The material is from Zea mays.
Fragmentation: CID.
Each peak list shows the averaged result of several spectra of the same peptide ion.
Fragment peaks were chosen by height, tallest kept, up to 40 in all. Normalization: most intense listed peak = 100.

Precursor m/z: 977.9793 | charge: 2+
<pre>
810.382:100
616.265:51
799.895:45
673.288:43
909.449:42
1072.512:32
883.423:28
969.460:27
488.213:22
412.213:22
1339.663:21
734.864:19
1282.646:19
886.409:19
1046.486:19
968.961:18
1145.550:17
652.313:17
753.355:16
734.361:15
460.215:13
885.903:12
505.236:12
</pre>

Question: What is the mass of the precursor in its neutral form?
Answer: Subtract 1.00728 from the m/z and multiply the result by 2: 1953.944 Da.

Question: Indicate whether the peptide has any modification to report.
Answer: Yes. The peptide carries the following: carbamidomethylation on C15.

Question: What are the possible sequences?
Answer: ALDGMQGPIYVGTGC(+57.02)LFR (confidence 0.99)

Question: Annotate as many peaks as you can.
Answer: 652.313 y(5) | 753.355 y(6) +T | 810.382 y(7) +G | 909.449 y(8) +V | 1072.512 y(9) +Y | 1282.646 y(11) +PI | 1339.663 y(12) +G | 734.361 y(13)++ +Q | 799.895 y(14)++ +M | 885.903 y(16)++ +DG | 488.213 b(5) | 616.265 b(6) +Q | 673.288 b(7) +G | 883.423 b(9) +PI | 1046.486 b(10) +Y | 1145.550 b(11) +V | 460.215 a(5) | 968.961 p-H2O++ | 969.460 p-NH3++ | 734.864 y(13)++ 13C | 886.409 y(16)++ 13C